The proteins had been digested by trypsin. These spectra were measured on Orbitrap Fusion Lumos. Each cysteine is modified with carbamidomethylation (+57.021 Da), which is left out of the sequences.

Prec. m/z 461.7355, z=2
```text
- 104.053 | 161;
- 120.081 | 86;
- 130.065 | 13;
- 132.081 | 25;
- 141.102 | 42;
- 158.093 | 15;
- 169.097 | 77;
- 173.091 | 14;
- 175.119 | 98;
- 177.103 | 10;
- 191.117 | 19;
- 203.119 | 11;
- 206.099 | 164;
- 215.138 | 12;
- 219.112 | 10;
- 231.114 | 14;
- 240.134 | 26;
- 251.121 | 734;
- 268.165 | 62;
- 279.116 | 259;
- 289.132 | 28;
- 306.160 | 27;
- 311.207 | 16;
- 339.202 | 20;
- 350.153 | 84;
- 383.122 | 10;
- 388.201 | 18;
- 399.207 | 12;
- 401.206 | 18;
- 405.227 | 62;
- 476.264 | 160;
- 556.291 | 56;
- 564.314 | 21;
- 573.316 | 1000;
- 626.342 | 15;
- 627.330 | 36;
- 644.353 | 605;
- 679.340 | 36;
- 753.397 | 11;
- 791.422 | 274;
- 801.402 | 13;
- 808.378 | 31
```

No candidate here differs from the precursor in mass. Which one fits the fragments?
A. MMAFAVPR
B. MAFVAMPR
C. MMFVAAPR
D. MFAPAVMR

D.

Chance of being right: 99%
Peak assignments: 104.05 is imm M | 120.08 is imm F | 141.10 is int AP-CO | 158.09 is y1-NH3 | 169.10 is int AP | 175.12 is y1 | 191.12 is int FA-CO | 203.12 is int VM-CO | 219.11 is int FA | 231.11 is int VM | 240.13 is int APA | 251.12 is a2 | 268.17 is int PAV | 279.12 is b2 | 289.13 is y2-NH3 | 306.16 is y2 | 339.20 is int APAV | 350.15 is b3 | 388.20 is y3-NH3 | 399.21 is int PAVM | 405.23 is y3 | 476.26 is y4 | 556.29 is y5-NH3 | 573.32 is y5 | 627.33 is y6-NH3 | 644.35 is y6 | 791.42 is y7